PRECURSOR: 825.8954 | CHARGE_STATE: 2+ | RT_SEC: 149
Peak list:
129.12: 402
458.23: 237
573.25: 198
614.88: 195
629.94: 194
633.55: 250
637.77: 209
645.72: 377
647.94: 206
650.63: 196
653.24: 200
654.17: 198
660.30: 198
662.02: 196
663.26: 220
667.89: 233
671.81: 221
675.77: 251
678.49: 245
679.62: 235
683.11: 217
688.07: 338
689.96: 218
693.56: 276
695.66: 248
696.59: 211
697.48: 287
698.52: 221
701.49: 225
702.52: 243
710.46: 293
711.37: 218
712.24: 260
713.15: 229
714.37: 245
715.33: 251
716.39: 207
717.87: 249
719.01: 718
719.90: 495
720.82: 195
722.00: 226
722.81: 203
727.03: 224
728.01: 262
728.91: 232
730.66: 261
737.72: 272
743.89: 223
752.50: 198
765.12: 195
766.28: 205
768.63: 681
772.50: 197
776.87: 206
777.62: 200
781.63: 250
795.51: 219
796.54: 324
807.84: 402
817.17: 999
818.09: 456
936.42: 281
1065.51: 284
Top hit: DVKDKETTENENTK
Conf.: 99%
Also possible: none in contention
Modified residues: none
Molecular formula: C66H111N19O30
Precursor error: +1.1 ppm
Share of listed intensity explained: 26%
Cleavages seen: 5 of 13
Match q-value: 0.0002
Measured neutral mass: 1649.776 Da
Order taken from the database: K3-D4, T7-K14
Annotated peaks:
- y8, 936.42
- y9, 1065.51
- y12++, 719.01
- y13++, 768.63
- b4, 458.23
- b6, 715.33
- y1-H2O, 129.12
- b6-H2O, 697.48
- b11++ or y11-H2O++, 645.72
- parent-H2O++, 817.17

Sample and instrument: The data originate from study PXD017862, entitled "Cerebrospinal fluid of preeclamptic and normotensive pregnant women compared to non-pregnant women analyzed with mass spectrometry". Derived from Homo sapiens. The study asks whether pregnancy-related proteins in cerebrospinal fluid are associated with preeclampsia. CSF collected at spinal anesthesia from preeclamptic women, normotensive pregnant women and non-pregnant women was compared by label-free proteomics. The sample: material: cerebrospinal fluid; clinical group: preeclampsia. The proteins underwent trypsin digestion. These spectra were measured on Orbitrap Fusion Lumos. Low-resolution MS/MS; allow 0.5 m/z on fragment masses.